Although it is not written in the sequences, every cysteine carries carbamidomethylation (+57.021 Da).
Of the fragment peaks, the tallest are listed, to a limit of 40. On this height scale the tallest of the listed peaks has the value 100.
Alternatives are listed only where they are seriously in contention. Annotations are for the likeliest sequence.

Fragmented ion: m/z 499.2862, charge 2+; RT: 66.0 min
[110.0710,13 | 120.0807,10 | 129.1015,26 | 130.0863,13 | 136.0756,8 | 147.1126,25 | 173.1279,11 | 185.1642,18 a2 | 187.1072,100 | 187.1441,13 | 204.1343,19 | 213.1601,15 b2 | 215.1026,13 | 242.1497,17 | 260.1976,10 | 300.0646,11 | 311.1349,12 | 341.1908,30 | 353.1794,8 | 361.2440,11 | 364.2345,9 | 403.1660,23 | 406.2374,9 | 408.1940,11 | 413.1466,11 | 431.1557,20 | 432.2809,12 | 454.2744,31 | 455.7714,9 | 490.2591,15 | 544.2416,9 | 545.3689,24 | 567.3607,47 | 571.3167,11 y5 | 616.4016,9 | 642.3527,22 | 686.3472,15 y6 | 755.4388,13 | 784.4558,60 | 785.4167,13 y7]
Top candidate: VLVDIPEGR
Match confidence: fairly high, 85%
Mods: none
Precursor error: -2.6 ppm
Backbone bonds with an ion: 3 of 8
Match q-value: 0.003

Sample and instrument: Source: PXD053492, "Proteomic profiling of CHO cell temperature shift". This one is from Cricetulus griseus. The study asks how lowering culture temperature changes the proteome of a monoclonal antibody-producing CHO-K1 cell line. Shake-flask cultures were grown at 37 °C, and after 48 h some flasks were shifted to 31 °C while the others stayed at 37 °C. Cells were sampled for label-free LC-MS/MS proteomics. Sample conditions: strain: CHO-K1 (monoclonal antibody producing); material: cells; medium: SFM-II; treatment: temperature shift to 31 °C. Enzyme: trypsin. MS/MS on Orbitrap Eclipse, fragmentation by HCD.